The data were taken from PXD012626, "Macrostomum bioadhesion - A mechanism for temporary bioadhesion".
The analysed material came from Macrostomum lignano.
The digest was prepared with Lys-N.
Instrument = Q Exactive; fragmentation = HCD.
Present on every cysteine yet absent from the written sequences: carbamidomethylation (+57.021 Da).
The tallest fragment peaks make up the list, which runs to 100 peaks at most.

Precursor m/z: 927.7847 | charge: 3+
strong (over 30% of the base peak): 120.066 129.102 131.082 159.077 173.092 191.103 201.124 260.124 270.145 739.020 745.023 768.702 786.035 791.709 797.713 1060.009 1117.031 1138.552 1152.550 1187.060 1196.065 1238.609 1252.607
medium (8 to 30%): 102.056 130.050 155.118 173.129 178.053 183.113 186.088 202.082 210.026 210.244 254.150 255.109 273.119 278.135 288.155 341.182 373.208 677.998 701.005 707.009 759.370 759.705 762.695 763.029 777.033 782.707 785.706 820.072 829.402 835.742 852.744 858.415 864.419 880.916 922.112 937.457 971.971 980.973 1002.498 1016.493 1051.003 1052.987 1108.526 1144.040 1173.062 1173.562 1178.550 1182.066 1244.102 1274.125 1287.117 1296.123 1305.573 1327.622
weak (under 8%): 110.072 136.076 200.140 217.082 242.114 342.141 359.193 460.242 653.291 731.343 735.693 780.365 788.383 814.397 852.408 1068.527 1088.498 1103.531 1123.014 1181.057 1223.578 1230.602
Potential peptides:
1) KAAESERMEASDRIGELSASNASLSAT, 0.99
Modifications: none; Theoretical neutral mass: 2780.3247 Da; Share of listed intensity explained: 54%; Precursor neutral mass: 2780.332 Da
Ion assignments: 102.056 y1-H2O | 120.066 y1 | 131.082 int. AS-CO | 159.077 int. AS | 173.092 y2-H2O | 173.129 int. LS-CO | 183.113 b2-NH3 | 186.088 int. NA | 191.103 y2 | 200.140 b2 | 201.124 int. LS | 202.082 int. SN | 217.082 int. ES | 254.150 b3-NH3 | 255.109 int. ASN-H2O | 260.124 y3-H2O | 270.145 int. SLS-H2O | 273.119 int. ASN | 278.135 y3 | 288.155 int. SLS | 359.193 int. LSAS | 373.208 y4-H2O | 460.242 y5-H2O | 653.291 b12^2 | 731.343 b13^2 | 880.916 b16^2 | 922.112 precursor-NH3^3 | 937.457 b17^2 | 971.971 b18-H2O^2 | 980.973 b18^2 | 1016.493 b19^2 | 1051.003 b20-H2O^2 | 1060.009 b20^2 | 1108.526 b21-NH3^2 | 1117.031 b21^2 | 1144.040 b22-NH3^2 | 1152.550 b22^2 | 1187.060 b23-H2O^2 | 1196.065 b23^2 | 1244.102 b24-NH3^2 | 1252.607 b24^2 | 1287.117 b25-H2O^2 | 1296.123 b25^2 | 1305.573 b12